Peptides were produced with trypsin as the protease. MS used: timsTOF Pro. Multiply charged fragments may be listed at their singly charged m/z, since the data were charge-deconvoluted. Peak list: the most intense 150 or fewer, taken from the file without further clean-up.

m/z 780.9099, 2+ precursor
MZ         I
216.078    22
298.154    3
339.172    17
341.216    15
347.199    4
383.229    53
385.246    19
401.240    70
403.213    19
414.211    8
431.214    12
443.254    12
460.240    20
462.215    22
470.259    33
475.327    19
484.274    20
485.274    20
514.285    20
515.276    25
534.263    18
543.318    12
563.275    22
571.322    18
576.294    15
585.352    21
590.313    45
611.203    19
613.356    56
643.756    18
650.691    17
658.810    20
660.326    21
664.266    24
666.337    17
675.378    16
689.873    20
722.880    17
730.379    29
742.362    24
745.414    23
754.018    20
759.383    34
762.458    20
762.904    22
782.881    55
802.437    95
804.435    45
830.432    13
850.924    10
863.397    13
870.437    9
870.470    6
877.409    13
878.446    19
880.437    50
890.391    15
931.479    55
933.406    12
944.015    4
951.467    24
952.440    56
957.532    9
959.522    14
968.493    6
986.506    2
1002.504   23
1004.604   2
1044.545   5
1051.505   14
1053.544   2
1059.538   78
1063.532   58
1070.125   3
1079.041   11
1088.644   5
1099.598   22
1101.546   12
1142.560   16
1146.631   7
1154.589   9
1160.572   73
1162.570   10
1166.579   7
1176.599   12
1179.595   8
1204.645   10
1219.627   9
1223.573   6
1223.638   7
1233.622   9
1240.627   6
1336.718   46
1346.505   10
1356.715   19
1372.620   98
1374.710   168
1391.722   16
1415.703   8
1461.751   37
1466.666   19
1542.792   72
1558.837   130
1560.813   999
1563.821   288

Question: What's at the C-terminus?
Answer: K = lysine.

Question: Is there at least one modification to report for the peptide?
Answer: Yes, namely hydroxyisobutyrylation on K3.

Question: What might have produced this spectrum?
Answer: VSK[hydroxyisobutyryl]TGAEGAVLDEAK
Reliability: strong, 90%

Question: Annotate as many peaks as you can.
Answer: 1560.813 = precursor | 1374.710 = y_13 | 802.437 = y_8 | 1059.538 = y_11 | 1160.572 = y_12 | 401.240 = b_3 | 931.479 = y_9 | 383.229 = b_3-H2O | 1461.751 = y_14 | 759.383 = b_7 | 742.362 = b_7-NH3 | 745.414 = y_7 | 1002.504 = y_10 | 1099.598 = b_11 | 462.215 = y_4 | 484.274 = b_4-H2O | 460.240 = int. SK[hydroxyisobutyryl]TG | 1356.715 = y_13-H2O | 1142.560 = y_12-H2O | 341.216 = int. GAVL | 870.437 = b_9-NH3 | 968.493 = b_10-H2O | 347.199 = y_3 | 986.506 = b_10

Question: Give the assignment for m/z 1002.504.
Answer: The peak at m/z 1002.504 belongs to y_10, i.e. the last 10 residues (AEGAVLDEAK), charge 1+.

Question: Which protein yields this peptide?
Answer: Kinesin-1 heavy chain (Kif5b, Q61768), residues 238 to 252; number of other genes with the same peptide: 6.

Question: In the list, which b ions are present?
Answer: b3, b7, b10 and b11.